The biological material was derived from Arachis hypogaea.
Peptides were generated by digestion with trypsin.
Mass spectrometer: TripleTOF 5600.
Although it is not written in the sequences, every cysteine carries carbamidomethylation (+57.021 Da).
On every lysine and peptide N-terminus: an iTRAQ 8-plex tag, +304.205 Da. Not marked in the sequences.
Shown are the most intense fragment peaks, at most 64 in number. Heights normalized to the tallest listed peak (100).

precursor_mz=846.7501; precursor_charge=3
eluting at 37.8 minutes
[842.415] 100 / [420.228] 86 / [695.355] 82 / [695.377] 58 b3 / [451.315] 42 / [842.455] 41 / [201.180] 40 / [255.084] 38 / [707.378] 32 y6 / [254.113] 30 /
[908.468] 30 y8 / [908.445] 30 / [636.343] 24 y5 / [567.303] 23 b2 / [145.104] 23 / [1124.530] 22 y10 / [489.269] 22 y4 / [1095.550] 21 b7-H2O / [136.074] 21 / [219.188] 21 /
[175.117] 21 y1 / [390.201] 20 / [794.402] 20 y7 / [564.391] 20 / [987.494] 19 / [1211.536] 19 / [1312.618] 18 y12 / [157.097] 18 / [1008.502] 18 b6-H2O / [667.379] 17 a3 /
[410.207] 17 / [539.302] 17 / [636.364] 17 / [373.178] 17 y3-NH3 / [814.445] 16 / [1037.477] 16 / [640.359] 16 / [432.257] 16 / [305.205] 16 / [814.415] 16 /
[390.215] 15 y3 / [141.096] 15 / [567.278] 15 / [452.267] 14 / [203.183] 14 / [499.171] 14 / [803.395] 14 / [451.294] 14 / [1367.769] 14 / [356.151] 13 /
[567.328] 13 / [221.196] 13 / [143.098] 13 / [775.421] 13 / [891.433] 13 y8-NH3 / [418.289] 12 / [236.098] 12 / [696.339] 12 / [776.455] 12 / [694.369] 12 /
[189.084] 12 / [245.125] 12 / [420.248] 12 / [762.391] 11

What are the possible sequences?
DFQFPSSLTSSENSAFVNTR (prob. 0.99)

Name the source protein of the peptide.
SHSP domain-containing protein (Ahy_A03g011517, A0A445DQZ1), residues 26 to 45 (not unique: other genes encoding it, 2).

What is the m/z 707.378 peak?
m/z 707.378 = y6; the last 6 residues (AFVNTR), charge 1+.